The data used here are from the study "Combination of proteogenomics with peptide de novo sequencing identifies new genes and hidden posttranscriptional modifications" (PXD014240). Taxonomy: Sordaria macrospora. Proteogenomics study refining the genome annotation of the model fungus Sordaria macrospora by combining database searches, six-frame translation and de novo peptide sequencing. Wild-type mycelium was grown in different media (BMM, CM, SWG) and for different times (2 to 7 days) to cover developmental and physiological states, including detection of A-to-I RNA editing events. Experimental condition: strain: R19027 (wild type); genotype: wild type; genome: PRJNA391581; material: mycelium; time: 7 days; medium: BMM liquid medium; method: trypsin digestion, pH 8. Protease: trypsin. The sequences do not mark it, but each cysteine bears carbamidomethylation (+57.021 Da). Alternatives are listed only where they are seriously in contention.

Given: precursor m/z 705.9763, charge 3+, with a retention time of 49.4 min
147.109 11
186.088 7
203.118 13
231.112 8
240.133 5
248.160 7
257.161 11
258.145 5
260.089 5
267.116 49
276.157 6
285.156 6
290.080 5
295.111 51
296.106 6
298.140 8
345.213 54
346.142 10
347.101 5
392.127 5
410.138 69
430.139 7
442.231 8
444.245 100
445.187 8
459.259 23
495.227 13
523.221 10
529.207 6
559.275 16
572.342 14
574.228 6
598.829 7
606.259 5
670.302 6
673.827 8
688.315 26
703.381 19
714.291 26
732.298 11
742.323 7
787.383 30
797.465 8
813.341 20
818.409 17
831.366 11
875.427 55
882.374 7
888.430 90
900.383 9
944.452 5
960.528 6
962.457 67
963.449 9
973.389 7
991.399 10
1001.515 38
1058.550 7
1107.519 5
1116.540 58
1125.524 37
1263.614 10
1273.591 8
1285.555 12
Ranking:
1. AGGVCEGTVCYSGDMLNPTK (prob. 99%)
Calculated mass: 2114.9071 Da
Source protein: Pyruvate carboxylase (SMACR_05967, A0A8S8ZUM7)
Taxon: Sordaria macrospora
Neutral mass: 2114.907 Da
Annotated peaks:
248.160  y2
345.213  y3
459.259  y4
572.342  y5
703.381  y6
818.409  y7
875.427  y8
962.457  y9
1125.524  y10
1285.555  y11
186.088  b3
285.156  b4
445.187  b5
574.228  b6
732.298  b8
831.366  b9
991.399  b10
442.231  y4-NH3
944.452  y9-H2O
1107.519  y10-H2O
714.291  b8-H2O
973.389  b10-H2O
257.161  a4
240.133  GTV-H2O internal
258.145  GTV internal
260.089  SGD internal
347.101  CEG internal
Apparently also in the isolation window: M[+15.9949]FDITVEDPAEK/2 at m/z 705.83, with y2 276.157, b2 295.111, b3 410.138, y4 444.245, b4 523.221, y5 559.275, y6 688.315, y7 787.383, y8 888.430, y9 1001.515, y10 1116.540, y11 1263.614